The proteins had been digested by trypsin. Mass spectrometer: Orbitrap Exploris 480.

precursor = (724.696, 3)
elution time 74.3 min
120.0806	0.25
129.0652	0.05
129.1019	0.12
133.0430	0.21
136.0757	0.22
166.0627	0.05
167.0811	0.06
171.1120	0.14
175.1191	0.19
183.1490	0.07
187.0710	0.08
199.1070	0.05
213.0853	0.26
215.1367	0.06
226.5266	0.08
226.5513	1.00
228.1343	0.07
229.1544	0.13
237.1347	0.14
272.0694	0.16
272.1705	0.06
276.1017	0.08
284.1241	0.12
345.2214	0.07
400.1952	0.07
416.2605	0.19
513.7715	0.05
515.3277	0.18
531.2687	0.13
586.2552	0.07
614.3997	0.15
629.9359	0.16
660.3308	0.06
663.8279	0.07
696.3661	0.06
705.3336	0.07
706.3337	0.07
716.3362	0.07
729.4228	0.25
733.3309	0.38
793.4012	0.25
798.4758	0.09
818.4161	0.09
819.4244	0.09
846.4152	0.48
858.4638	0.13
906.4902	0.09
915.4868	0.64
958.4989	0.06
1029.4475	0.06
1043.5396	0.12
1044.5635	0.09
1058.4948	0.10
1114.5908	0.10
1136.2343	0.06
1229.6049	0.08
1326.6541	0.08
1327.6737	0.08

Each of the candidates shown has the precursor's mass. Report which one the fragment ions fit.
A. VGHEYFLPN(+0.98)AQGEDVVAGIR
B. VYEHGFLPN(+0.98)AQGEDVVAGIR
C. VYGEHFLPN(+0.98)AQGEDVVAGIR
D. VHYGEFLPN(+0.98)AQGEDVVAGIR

VHYGEFLPN(+0.98)AQGEDVVAGIR (D). A count of matched b and y ions gives 17 for A, 17 for B, 17 for C and 19 for D.

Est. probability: 98%
What each peak is: 120.08 -> immonium F; 129.07 -> internal AG; 136.08 -> immonium Y; 171.11 -> internal VA; 175.12 -> y1; 187.07 -> internal GE; 213.09 -> internal PN(+0.98); 228.13 -> internal VAG; 237.13 -> b2; 284.12 -> internal PN(+0.98)A; 345.22 -> y3; 400.20 -> b3; 416.26 -> y4; 513.77 -> y10-NH3^2+; 515.33 -> y5; 586.26 -> b5; 614.40 -> y6; 663.83 -> y13^2+; 705.33 -> a6; 729.42 -> y7; 733.33 -> b6; 818.42 -> a7; 819.42 -> a7 iso1; 846.42 -> b7; 858.46 -> y8; 915.49 -> y9; 1043.54 -> y10; 1058.49 -> b9; 1114.59 -> y11; 1229.60 -> y12; 1326.65 -> y13